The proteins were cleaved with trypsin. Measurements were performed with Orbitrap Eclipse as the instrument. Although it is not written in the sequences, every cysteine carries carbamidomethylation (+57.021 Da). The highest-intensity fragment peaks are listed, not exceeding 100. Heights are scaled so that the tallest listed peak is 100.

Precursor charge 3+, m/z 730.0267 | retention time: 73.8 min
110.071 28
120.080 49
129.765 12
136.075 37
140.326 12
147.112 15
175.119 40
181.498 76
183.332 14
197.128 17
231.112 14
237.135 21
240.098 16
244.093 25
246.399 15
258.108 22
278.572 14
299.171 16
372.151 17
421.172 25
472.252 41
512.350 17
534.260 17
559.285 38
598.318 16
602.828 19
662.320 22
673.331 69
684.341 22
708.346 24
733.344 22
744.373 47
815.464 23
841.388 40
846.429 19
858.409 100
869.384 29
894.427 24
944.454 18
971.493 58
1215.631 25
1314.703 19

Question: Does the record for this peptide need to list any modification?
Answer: No, none.

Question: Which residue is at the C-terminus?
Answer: Arginine, symbol R.

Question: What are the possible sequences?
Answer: YGAELQALNEQLNANSPAER
Estimated probability: 0.99

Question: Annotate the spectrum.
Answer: 136.08 (immonium Y), 175.12 (y1+), 240.10 (int(EQ-H2O)), 244.09 (int(NE)), 258.11 (int(EQ)), 299.17 (int(ALN)), 372.15 (int(NEQ)), 421.17 (b4+), 472.25 (y4+), 534.26 (b5+), 559.29 (y5+), 662.32 (b6+), 673.33 (y6+), 733.34 (b7+), 744.37 (y7+), 841.39 (y8-NH3+), 846.43 (b8+), 858.41 (y8+), 971.49 (y9+)

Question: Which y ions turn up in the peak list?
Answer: y1, y4, y5, y6, y7, y8 and y9.